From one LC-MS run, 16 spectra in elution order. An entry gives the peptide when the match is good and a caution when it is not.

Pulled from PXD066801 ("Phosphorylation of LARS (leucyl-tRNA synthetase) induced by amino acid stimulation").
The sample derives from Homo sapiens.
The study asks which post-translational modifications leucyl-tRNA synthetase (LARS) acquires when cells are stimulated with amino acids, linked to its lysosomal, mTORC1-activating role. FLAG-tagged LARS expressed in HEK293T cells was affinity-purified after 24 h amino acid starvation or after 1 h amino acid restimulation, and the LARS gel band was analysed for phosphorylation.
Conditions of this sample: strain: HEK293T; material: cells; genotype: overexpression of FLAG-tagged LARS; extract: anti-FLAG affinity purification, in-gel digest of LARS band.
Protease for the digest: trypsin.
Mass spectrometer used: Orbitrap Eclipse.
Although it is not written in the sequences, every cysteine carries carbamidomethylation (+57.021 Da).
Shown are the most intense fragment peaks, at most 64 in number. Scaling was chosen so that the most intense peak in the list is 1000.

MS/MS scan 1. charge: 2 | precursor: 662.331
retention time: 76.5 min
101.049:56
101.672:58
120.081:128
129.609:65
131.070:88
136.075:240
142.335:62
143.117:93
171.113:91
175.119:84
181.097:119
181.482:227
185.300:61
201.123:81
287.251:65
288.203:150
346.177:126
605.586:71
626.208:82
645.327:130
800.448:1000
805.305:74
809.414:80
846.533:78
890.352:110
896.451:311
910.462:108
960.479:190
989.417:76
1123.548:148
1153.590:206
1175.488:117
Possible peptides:
1) LSYCPGMGVALR | probable
Elemental formula: C57H94N16O16S2; Termini: one end was not made by the enzyme
Fragment annotation:
136.08	immonium Y
143.12	int VA-CO
171.11	int VA
175.12	y1
201.12	b2
288.20	y2
346.18	b3-H2O
800.45	y8
960.48	y9
1123.55	y10

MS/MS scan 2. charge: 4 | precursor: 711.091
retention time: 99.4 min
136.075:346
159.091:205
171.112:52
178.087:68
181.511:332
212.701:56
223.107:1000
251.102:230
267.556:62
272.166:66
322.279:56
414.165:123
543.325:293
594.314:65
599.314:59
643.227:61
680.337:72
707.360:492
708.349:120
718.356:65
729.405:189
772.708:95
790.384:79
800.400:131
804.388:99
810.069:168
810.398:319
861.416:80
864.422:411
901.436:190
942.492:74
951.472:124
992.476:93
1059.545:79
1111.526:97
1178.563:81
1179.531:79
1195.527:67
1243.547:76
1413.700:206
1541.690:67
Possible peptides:
1) SYYLYNHVAMWPEQSDKWPTAVR | probable
Elemental formula: C132H185N33O36S; Taxon: Homo sapiens; Termini: one end was not made by the enzyme
Fragment annotation:
136.08	immonium Y
159.09	immonium W
171.11	int VA
223.11	a2
251.10	b2
272.17	y5(2+)
414.17	b3
543.33	y5
594.31	y10(2+)
707.36	y12(2+)
729.41	y6
800.40	y13(2+)
810.07	y20(3+)
810.40	y20(3+) iso1
864.42	y21(3+)
901.44	y15(2+)
1111.53	b9
1413.70	y12

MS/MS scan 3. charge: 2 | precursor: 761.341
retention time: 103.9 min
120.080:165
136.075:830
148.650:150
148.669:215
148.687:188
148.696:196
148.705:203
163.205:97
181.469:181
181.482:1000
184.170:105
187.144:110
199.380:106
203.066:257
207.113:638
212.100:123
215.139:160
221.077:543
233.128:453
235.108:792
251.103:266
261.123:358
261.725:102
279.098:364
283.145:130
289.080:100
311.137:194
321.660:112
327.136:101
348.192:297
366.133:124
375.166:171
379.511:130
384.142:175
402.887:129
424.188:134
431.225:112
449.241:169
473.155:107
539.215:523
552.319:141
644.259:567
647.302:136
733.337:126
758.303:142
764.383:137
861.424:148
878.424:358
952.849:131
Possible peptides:
1) SFITTDVNPYYDS | secure
Elemental formula: C69H96N14O25; Taxon: Homo sapiens; Termini: one end was not made by the enzyme
Fragment annotation:
120.08	immonium F
136.08	immonium Y
187.14	int IT-CO
203.07	y2-H2O
207.11	a2
215.14	int IT
221.08	y2
233.13	int PY-CO
235.11	b2
251.10	int YD-CO
261.12	int PY
279.10	int YD
327.14	int YY
348.19	b3
366.13	y3-H2O
375.17	int NPY
384.14	y3
424.19	int PYY
431.23	b4-H2O
449.24	b4
539.22	int PYYD
644.26	y5
647.30	b6-H2O
758.30	y6
764.38	b7
878.42	b8

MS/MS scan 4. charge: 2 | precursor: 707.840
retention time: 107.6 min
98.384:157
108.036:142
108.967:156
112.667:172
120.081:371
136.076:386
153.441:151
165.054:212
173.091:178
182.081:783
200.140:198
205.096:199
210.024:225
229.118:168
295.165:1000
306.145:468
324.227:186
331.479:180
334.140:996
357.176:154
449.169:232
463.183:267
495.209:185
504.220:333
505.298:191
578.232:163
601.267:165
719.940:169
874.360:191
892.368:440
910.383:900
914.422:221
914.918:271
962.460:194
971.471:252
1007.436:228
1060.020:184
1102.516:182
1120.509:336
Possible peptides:
1) TATESFASDPILY | probable
Elemental formula: C64H95N13O23; Taxon: Homo sapiens; Termini: one end was not made by the enzyme
Fragment annotation:
120.08	immonium F
136.08	immonium Y
173.09	b2
182.08	y1
295.17	y2
306.15	int SFA
324.23	int PIL
505.30	y4
892.37	b9-H2O
910.38	b9
1007.44	b10
1102.52	b11-H2O
1120.51	b11

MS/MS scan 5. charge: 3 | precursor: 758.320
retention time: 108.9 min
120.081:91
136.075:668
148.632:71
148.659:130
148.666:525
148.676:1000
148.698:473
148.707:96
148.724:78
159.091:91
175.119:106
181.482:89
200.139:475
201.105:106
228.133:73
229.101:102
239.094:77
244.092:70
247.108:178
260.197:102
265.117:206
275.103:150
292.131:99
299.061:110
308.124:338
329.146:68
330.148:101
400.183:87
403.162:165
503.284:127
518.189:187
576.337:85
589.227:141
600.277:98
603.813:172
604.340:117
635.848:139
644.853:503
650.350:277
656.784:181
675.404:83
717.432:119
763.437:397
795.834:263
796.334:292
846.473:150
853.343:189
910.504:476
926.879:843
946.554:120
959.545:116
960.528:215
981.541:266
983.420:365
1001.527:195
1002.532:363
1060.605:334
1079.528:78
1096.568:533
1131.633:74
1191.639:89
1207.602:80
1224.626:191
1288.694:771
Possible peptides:
1) SGYIFDYDYYRDDFYDR | probable
Elemental formula: C106H133N23O34; Taxon: Homo sapiens; Termini: one end was not made by the enzyme
Fragment annotation:
120.08	immonium F
136.08	immonium Y
175.12	y1
292.13	y4-NH3(2+)
308.12	b3
600.28	y4
656.78	y9(2+)
795.83	y11(2+)
796.33	y11(2+) iso1
853.34	y12(2+)
926.88	y13(2+)
983.42	y14(2+)

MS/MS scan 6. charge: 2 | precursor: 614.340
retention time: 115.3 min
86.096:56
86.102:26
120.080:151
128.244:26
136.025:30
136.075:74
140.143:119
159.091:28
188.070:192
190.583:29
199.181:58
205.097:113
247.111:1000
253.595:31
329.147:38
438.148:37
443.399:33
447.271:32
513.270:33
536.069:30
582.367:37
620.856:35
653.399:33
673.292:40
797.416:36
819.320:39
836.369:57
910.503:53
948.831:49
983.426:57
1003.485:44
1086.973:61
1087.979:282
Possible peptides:
1) LIQQVAQEIW | probable
Elemental formula: C57H90N14O16; Taxon: Homo sapiens; Termini: one end was not made by the enzyme
Fragment annotation:
86.10	immonium L/I
159.09	immonium W
199.18	a2
205.10	y1
582.37	b5
653.40	b6
910.50	b8

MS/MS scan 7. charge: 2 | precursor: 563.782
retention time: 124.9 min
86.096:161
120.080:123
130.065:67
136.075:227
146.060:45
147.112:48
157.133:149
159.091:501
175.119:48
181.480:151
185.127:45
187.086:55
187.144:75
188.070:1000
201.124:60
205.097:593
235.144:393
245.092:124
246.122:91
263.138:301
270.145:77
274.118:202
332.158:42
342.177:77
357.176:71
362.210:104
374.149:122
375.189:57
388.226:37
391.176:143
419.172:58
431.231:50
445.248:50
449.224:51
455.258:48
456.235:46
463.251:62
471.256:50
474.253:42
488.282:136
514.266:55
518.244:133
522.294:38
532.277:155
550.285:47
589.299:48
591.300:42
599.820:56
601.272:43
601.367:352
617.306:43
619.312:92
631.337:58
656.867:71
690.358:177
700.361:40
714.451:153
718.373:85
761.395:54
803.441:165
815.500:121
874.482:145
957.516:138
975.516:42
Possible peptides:
1) YVVTSVSWW | secure
Elemental formula: C56H75N11O14; Taxon: Homo sapiens; Termini: one end was not made by the enzyme
Fragment annotation:
136.08	immonium Y
159.09	immonium W
187.09	y1-H2O
205.10	y1
235.14	a2
263.14	b2
362.21	b3
375.19	int TSVS
391.18	y2
445.25	b4-H2O
463.25	b4
522.29	a5
532.28	b5-H2O
550.29	b5
631.34	b6-H2O
718.37	b7-H2O

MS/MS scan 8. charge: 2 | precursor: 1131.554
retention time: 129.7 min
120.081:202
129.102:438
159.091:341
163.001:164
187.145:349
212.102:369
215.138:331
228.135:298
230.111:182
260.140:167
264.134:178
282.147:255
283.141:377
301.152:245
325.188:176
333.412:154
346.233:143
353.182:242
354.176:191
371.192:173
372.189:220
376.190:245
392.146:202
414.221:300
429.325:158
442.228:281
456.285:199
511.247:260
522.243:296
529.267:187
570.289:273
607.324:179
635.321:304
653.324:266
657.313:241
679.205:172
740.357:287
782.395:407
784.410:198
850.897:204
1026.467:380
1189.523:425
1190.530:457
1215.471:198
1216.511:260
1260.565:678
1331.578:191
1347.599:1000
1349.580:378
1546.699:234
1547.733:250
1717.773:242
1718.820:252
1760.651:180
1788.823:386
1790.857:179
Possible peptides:
1) MKFDIFEDYASPTTAAQTLL | secure
Elemental formula: C103H156N22O33S; Taxon: Homo sapiens; Termini: one end was not made by the enzyme
Fragment annotation:
120.08	immonium F
260.14	b2
283.14	int AQT-H2O
301.15	int AQT
346.23	y3
371.19	int PTTA
372.19	int TAAQ
376.19	int FDI
392.15	int FED
456.29	y4-H2O
522.24	b4
570.29	int PTTAAQ
635.32	b5
782.40	b6
1026.47	b8
1189.52	b9
1190.53	b9 iso1
1260.57	b10
1347.60	b11
1717.77	b15
1788.82	b16

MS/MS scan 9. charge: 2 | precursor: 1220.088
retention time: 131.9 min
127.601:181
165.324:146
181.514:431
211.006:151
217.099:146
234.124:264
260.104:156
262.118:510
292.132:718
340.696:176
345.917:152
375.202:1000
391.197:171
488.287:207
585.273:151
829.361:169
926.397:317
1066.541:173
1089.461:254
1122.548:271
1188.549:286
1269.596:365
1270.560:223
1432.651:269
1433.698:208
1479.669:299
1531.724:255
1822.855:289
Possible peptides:
1) NFLIEPFVPHSQAEEFYVCI | probable
Elemental formula: C115H163N25O32S; Taxon: Homo sapiens; Termini: one end was not made by the enzyme
Fragment annotation:
234.12	a2
260.10	int VC
262.12	b2
292.13	y2
375.20	b3
391.20	y3
488.29	b4
1479.67	y12
1822.86	y15

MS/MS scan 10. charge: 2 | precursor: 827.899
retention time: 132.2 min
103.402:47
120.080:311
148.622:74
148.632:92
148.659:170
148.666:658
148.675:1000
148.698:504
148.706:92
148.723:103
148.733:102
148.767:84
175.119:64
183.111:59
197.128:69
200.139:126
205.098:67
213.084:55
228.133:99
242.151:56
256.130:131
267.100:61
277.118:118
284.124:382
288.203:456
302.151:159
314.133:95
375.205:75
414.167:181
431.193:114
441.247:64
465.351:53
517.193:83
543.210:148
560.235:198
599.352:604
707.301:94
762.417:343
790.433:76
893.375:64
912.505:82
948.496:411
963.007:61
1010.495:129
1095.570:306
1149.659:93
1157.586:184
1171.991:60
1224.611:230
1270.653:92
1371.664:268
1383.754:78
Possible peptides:
1) [+26.0157]-QEFEFWYPVDLR | favoured
Fragment annotation:
120.08	immonium F
175.12	y1
197.13	int PV
256.13	a2
267.10	b2-NH3
277.12	int EF
284.12	b2
288.20	y2
414.17	b3-NH3
431.19	b3
543.21	b4-NH3
560.24	b4
599.35	y5
707.30	b5
762.42	y6
893.38	b6
948.50	y7
1095.57	y8
1224.61	y9
1371.66	y10

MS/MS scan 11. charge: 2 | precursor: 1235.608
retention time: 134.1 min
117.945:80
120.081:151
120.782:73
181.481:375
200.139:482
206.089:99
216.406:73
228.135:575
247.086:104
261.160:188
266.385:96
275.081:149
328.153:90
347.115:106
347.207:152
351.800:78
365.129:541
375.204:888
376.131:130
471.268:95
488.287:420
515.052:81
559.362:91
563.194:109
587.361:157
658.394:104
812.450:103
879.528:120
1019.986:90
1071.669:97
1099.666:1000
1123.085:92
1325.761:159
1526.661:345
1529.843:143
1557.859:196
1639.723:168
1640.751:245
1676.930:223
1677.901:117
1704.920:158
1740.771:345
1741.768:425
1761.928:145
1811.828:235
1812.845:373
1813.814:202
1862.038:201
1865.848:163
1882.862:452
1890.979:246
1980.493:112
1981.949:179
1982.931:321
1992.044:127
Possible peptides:
1) IVEVDGM[+15.9949]DLRDASHEQAVEAIR selected as M+1 | uncertain
Fragment annotation:
471.27	y4-NH3
488.29	y4
587.36	y5
658.39	y6
1811.83	b16
1812.85	b16 iso1
1865.85	b17-NH3
1882.86	b17
1981.95	b18

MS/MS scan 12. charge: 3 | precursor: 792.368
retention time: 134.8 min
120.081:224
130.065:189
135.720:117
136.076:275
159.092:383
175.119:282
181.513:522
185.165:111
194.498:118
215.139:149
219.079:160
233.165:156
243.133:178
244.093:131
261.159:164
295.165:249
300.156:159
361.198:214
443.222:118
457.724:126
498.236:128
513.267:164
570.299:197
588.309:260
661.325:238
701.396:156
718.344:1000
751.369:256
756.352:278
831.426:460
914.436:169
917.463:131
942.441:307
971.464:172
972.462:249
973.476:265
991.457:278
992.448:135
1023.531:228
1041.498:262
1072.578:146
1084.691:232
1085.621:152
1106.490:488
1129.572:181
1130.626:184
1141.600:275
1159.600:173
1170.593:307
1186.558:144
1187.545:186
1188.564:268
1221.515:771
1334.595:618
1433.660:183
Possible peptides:
1) QDGVLQDWVIDDCIGNWWR | secure
Elemental formula: C106H151N29O32S; Taxon: Homo sapiens
Fragment annotation:
159.09	immonium W
175.12	y1
244.09	b2
361.20	y2
513.27	b5
661.33	y4
718.34	y5
756.35	b7
831.43	y6
914.44	a8
942.44	b8
991.46	y7
1041.50	b9
1106.49	y8
1221.52	y9
1334.60	y10
1433.66	y11

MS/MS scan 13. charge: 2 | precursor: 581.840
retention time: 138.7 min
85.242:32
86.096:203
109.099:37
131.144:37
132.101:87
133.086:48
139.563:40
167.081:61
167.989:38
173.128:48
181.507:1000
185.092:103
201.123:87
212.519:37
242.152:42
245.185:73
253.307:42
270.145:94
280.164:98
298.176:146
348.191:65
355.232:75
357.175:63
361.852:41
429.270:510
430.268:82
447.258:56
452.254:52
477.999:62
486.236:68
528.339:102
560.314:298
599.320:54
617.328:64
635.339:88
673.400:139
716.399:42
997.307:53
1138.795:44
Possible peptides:
1) SSLSFLVPSLL | probable
Elemental formula: C55H91N11O16; Taxon: Homo sapiens; Termini: one end was not made by the enzyme
Fragment annotation:
86.10	immonium L/I
132.10	y1
245.19	y2
270.15	b3-H2O
280.16	int PSL-H2O
298.18	int PSL
348.19	int LSF
357.18	b4-H2O
429.27	y4
447.26	int SFLV
528.34	y5
617.33	b6-H2O
635.34	b6
716.40	b7-H2O

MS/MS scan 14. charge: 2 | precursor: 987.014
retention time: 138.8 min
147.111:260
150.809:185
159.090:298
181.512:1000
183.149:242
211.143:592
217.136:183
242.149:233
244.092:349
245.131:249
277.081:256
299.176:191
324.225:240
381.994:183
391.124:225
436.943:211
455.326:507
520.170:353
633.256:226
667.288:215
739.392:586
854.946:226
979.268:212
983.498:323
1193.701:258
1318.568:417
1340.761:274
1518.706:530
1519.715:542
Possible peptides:
1) DQM[+15.9949]ELFLQNHVFPLLL | probable
Elemental formula: C92H141N21O25S; Taxon: Homo sapiens; Termini: one end was not made by the enzyme
Fragment annotation:
244.09	b2
324.23	int PLL
391.12	b3
455.33	y4
520.17	b4
633.26	b5
1193.70	y10
1340.76	y11
1518.71	b12
1519.72	b12 iso1

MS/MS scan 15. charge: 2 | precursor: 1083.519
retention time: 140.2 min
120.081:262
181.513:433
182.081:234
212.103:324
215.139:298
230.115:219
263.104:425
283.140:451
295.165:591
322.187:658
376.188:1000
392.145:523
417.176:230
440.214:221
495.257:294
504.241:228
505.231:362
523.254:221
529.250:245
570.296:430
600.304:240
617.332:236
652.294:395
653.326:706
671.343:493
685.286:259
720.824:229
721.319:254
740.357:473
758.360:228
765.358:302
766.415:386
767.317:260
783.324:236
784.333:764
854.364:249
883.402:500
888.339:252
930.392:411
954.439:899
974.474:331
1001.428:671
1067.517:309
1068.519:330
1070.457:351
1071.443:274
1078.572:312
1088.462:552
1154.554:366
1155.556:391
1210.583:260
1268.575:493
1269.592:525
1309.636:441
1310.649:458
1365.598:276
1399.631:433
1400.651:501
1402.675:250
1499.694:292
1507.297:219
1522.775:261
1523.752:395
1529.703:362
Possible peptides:
1) FDIFEDYASPTTAAQTLLY | secure
Elemental formula: C101H144N20O33; Taxon: Homo sapiens; Termini: one end was not made by the enzyme
Fragment annotation:
120.08	immonium F
182.08	y1
263.10	b2
295.17	y2
376.19	b3
392.15	int FED
495.26	a4
505.23	int DIFE
523.25	b4
652.29	b5
767.32	b6
930.39	b7
1001.43	b8
1070.46	b9-H2O
1078.57	y10
1088.46	b9
1529.70	b14

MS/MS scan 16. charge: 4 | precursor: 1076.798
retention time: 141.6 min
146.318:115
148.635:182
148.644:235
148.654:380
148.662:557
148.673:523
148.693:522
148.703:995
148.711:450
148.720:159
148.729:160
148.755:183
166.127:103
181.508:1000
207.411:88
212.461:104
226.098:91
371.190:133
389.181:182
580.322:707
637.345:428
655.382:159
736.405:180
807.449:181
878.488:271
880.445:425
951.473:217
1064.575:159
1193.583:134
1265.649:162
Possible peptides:
1) LVNFIVSDSGAHVLNSWTQEDQNLQELMAALAAVGPPNPR selected as M+2 | uncertain
Fragment annotation:
580.32	y5
637.35	y6
736.41	y7
807.45	y8
878.49	y9